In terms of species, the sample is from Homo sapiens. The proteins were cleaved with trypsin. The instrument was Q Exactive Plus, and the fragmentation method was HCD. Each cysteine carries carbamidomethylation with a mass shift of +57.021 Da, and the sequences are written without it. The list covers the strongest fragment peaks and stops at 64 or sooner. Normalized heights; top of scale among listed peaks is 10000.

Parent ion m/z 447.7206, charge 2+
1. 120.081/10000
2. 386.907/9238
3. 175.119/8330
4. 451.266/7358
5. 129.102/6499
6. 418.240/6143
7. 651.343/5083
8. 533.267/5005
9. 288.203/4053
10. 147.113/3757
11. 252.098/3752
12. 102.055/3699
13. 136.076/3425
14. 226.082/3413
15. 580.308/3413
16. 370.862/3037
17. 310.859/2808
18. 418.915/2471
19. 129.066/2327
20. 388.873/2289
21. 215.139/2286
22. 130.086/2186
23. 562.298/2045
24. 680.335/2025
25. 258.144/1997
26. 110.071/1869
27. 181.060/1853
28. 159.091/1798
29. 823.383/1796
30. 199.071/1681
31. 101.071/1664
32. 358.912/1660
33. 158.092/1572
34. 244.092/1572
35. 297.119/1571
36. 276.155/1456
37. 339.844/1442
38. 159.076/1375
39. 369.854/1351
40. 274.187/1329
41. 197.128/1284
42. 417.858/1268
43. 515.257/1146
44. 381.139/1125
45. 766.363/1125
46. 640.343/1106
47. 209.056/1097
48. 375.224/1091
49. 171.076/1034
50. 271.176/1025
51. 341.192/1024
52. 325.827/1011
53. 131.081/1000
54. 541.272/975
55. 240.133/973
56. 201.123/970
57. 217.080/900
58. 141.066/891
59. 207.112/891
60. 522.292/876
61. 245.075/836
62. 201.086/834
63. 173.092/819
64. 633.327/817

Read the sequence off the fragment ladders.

The precursor at m/z 447.7206, charge 2+, has a neutral mass of 893.427 Da.

Starting from water plus a proton (19.018), the y series reads from the C-terminus:
y1 175.119: +156.101 = R
y2 288.203: +113.084 = L/I
y3 451.266: +163.063 = Y
y4 580.308: +129.042 = E
y5 651.343: +71.035 = A
Last y -> MH+ (whole peptide): 243.09 = possibly D + Q, or E + N, or G + W (order not shown)

Reading, N- to C-terminus: [gap 243.09]AEYLR (unresolved stretches are given as masses). Read L as L or I.

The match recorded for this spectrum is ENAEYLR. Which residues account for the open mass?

Gap 243.09 -> EN (243.086)
The whole peptide comes to 893.424 Da, against 893.427 measured.

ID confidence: near certain
Peak assignments: y_1 = 175.12; y_3 = 451.27; y_5 = 651.34; y_2 = 288.20; a_1 = 102.06; Y immonium = 136.08; b_2-H2O = 226.08; y_4 = 580.31; y_4-H2O = 562.30; y_1-NH3 = 158.09; b_2 = 244.09; b_3-H2O = 297.12; y_2-NH3 = 271.18
Probably mixed in: AGDEFVEK/2 at m/z 447.71, with b_2 = 129.07; y_1 = 147.11; y_2 = 276.16; y_3 = 375.22; y_4 = 522.29; y_6 = 766.36; y_7 = 823.38